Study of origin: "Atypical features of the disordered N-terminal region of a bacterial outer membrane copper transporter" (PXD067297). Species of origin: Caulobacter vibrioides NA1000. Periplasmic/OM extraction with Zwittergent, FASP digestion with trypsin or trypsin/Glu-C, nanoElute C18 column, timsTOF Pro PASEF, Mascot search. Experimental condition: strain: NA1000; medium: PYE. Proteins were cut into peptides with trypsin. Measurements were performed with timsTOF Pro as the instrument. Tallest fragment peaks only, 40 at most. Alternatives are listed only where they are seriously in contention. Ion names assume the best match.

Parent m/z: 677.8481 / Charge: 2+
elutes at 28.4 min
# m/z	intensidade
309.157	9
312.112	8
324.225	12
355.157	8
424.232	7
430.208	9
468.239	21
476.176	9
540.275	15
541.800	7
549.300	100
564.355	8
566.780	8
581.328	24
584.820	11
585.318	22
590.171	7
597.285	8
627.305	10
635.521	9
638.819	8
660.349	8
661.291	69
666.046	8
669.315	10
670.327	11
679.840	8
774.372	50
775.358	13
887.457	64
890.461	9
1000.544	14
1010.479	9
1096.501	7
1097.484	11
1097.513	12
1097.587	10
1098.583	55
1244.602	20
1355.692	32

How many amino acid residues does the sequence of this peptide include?
13 residues.

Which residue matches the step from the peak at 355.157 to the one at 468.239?
Peak-to-peak difference 113.082; matches leucine or isoleucine (L/I), residue mass 113.084.

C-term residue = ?
Arginine, written R.

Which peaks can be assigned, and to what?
{"y6": 661.291, "y7": 774.372, "y8": 887.457, "y9": 1000.544, "y10": 1097.587, "y10²⁺": 549.300, "y11²⁺": 584.820, "b4": 355.157, "b5": 468.239, "b6": 581.328, "int. PIL": 324.225}

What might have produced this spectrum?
{"ADAPILIDQEGGR": "99%"}